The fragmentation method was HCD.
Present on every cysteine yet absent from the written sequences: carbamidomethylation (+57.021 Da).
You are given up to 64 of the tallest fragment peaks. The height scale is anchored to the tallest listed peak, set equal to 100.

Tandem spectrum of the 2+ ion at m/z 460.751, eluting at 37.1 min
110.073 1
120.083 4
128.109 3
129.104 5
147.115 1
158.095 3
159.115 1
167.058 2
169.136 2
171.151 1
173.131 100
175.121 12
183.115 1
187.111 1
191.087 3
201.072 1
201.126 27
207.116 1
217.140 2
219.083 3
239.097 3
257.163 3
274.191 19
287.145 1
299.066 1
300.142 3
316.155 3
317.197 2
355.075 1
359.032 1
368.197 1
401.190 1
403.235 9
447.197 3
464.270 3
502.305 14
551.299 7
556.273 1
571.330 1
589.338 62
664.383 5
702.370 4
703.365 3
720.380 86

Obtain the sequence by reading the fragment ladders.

In neutral form, the 2+ precursor at m/z 460.751 has a mass of 919.487 Da.

The y series is read from the C-terminus and starts from water plus a proton (19.018):
y1 175.121: +156.103 = R
y2 274.191: +99.070 = V
y3 403.235: +129.044 = E
y4 502.305: +99.070 = V
y5 589.338: +87.033 = S
y6 720.380: +131.042 = M
Mass difference, last y ion to MH+: 200.11 = perhaps L/I + S, or T + V (order unknown)

That gives [gap 200.11]MSVEVR; these steps do not settle the rest.

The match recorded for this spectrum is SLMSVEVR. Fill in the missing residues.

200.11: SL, 200.116 by calculation
Its calculated mass is 919.480 Da, and the precursor gives 919.487.

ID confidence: 99%
Annotated peaks: 175.121 = y_1+, 274.191 = y_2+, 403.235 = y_3+, 502.305 = y_4+, 589.338 = y_5+, 720.380 = y_6+, 201.126 = b_2+, 158.095 = y_1-NH3+, 257.163 = y_2-NH3+, 571.330 = y_5-H2O+, 702.370 = y_6-H2O+, 183.115 = b_2-H2O+, 401.190 = b_4-H2O+, 173.131 = a_2+, 159.115 = internal SV-CO, 187.111 = internal SV, 191.087 = internal MS-CO, 201.072 = internal MS-H2O, 219.083 = internal MS, 316.155 = internal SVE, 447.197 = internal MSVE